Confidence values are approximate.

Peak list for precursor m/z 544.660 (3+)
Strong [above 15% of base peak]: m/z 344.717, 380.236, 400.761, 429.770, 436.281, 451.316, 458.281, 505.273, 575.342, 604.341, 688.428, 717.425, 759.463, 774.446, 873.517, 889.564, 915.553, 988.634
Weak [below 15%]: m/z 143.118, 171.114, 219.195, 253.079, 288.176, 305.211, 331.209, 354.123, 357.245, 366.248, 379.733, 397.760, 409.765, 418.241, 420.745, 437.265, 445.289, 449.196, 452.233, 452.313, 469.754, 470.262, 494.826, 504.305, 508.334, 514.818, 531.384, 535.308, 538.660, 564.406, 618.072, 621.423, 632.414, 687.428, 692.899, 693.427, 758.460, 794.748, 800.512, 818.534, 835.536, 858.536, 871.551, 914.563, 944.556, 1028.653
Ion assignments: 331.209 [y3 +GVR], 418.241 [y4 +S], 505.273 [y5 +S], 604.341 [y6 +V], 717.425 [y7 +I], 774.446 [y8 +G], 873.517 [y9 +V], 437.265 [y9(2+)], 944.556 [y10 +A], 504.305 [b3 +[iTRAQ8plex]-AGA], 575.342 [b4 +A], 688.428 [b5 +L], 759.463 [b6 +A], 858.536 [b7 +V], 915.553 [b8 +G], 1028.653 [b9 +I], 538.660 [prec-H2O(3+)], 143.118 [int AV-CO], 171.114 [int AV], 305.211 [whole tag]
ID: [iTRAQ8plex]-AGAALAVGIVSSGVR
P(correct): 99%
PTMs: an iTRAQ 8-plex tag on the N-terminus
Elemental formula: C64[13C]7H126N21[15N]O21
Intensity explained: 51%
Bonds covered: 10 of 14
Protein match: 26S proteasome non-ATPase regulatory subunit 2 (PTTT1_LOCUS24839, A0A8J9X3V5)
Neutral mass: 1630.958 Da
Order not shown by the fragments: A1-A3, G13-R15

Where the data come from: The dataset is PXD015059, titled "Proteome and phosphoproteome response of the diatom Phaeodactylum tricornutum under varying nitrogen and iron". Sample source (organism): Phaeodactylum tricornutum. Sample details: material: cells. Proteolysis was carried out with trypsin. Instrument: LTQ Orbitrap Velos.